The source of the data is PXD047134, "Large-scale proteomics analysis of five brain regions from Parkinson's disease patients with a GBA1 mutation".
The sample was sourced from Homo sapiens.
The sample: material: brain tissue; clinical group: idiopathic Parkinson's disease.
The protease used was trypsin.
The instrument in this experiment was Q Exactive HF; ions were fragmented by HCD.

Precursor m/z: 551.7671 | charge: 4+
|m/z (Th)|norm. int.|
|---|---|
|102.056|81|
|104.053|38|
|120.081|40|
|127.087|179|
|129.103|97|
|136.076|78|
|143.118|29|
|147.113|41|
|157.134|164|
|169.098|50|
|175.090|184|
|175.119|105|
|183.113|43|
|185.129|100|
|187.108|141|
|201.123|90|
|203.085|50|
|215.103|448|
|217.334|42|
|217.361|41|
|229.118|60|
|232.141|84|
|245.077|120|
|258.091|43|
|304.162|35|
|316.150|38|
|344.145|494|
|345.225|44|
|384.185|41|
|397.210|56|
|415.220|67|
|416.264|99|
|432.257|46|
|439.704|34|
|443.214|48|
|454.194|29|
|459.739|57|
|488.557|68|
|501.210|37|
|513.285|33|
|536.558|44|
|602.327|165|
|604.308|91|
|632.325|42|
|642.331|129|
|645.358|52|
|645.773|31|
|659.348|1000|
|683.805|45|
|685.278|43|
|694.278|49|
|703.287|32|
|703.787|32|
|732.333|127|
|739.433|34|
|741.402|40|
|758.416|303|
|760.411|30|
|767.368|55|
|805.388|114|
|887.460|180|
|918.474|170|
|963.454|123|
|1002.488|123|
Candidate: KGPVMEVPC[+57.0215]DKPFSEEQAR
Estimated probability: 0.90
Mods: carbamidomethylation on C9 | Chemical formula: C94H150N26O31S2 | Share of listed intensity explained: 14% | Protein match: Calcium/calmodulin-dependent protein kinase kinase 1 (CAMKK1, Q8N5S9) | Taxon: Homo sapiens | Precursor neutral mass: 2203.039 Da | Order taken from the database: K1-M5, C9-K11, P12-A18
What each peak is: 102.056: imm. E, 104.053: imm. M, 120.081: imm. F, 169.098: b2-NH3, 175.119: y1, 183.113: b4-NH3^2+, 488.557: y12^3+, 513.285: b5, 642.331: b6, 683.805: y11^2+, 732.333: y12^2+, 741.402: b7, 963.454: y8
Probable co-eluting peptide: VDEVGGEALGR/2 at m/z 551.28, with 215.103: b2, 232.141: y2, 344.145: b3, 345.225: y3, 416.264: y4, 443.214: b4, 602.327: y6, 659.348: y7, 758.416: y8, 887.460: y9, 1002.488: y10